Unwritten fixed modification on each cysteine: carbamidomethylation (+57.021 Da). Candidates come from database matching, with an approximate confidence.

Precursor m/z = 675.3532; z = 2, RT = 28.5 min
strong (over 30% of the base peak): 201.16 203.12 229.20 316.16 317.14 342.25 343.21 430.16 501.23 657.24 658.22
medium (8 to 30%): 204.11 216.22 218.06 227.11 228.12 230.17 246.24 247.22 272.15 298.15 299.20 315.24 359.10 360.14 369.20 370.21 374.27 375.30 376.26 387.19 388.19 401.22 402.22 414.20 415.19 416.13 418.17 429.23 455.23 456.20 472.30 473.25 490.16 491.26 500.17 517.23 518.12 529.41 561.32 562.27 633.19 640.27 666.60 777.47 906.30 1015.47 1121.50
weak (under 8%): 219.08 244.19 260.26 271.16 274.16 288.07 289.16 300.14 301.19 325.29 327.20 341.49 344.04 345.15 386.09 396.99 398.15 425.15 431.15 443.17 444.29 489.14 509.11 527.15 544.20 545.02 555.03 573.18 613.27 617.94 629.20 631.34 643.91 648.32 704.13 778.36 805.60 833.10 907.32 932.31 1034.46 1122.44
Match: DLSKEEMVTVAK, 99%
Modified residues: none
Chemical formula: C57H100N14O21S
Theoretical neutral mass: 1348.6908 Da
Precursor mass error: +0.8 ppm
Intensity explained: 35%
Cleavages seen: 10 of 11
Protein match: Sporulation protein YdcC (ydcC, P96619)
Protein positions: 319-330
Protein's organism: Bacillus subtilis
Order not shown by the fragments: A11-K12
Peak assignments: a2 = 201.16, y2 = 218.06, b2 = 229.20, a3 = 288.07, b3-18 = 298.15, y3-18 = 299.20, b3 = 316.16, y3 = 317.14, y4-17 = 401.22, y4 = 418.17, b4 = 444.29, y5-17 = 500.17, y5 = 517.23, y10^2 = 561.32, b5 = 573.18, y11^2 = 617.94, y6-17 = 631.34, y6 = 648.32, prec-18^2 = 666.60, y7 = 777.47, y7 isotope = 778.36, y8 = 906.30, y8 isotope = 907.32, b8 = 932.31, b9-18 = 1015.47, y9 = 1034.46, y10 = 1121.50, y10 isotope = 1122.44

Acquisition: The sample originates from Bacillus subtilis subsp. subtilis NCIB 3610 = ATCC 6051 = DSM 10. Sample details: strain: NCIB 3610; material: pellicle biofilm cells; time: 28 h. Protease: trypsin. Tandem mass spectra were obtained by HCD. Fragment tolerance: 0.5 m/z.